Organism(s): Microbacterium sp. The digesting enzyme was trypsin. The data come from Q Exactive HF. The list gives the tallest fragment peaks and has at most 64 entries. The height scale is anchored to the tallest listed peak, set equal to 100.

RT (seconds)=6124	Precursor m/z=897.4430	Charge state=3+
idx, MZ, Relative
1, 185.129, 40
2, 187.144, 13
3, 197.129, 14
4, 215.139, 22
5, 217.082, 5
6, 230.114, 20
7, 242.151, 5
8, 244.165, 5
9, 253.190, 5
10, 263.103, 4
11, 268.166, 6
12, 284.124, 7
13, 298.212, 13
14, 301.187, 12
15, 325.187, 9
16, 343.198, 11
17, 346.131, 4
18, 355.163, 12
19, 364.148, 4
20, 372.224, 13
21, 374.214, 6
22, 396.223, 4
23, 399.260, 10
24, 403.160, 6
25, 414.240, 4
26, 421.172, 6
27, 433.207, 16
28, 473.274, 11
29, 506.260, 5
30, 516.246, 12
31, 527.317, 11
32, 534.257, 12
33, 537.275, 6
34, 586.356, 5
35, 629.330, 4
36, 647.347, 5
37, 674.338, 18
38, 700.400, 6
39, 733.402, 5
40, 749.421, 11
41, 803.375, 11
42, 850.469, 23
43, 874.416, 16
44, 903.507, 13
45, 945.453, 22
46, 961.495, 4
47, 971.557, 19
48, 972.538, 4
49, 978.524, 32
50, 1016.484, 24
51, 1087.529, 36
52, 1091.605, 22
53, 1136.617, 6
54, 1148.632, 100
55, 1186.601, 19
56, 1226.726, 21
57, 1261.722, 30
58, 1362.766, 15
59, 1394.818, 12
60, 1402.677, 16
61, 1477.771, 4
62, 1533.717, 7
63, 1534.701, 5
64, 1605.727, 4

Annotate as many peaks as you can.
y3 (374.214) | y4 (537.275) | y5 (674.338) | y6 (803.375) | y7 (874.416) | y8 (945.453) | y9 (1016.484) | y10 (1087.529) | y11 (1186.601) | y13 (1402.677) | y14 (1533.717) | b2 (185.129) | b3 (298.212) | b4 (399.260) | b5 (527.317) | int VAA (242.151) | int LTQ-H2O (325.187) | int LTQ (343.198)

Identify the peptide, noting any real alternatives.
LALTQLTDETAMSEVAAAAEHYAQR, 0.99
Likely interfering peptide: IGFDTLGLQTYLTAGPK, 2+, precursor 897.99. Ions: y2 (244.165) | y3 (301.187) | y4 (372.224) | b4 (433.207) | y5 (473.274) | b5 (534.257) | y6 (586.356) | y7 (749.421) | y8 (850.469) | y9 (978.524) | y10 (1091.605) | y11 (1148.632) | y12 (1261.722) | y13 (1362.766)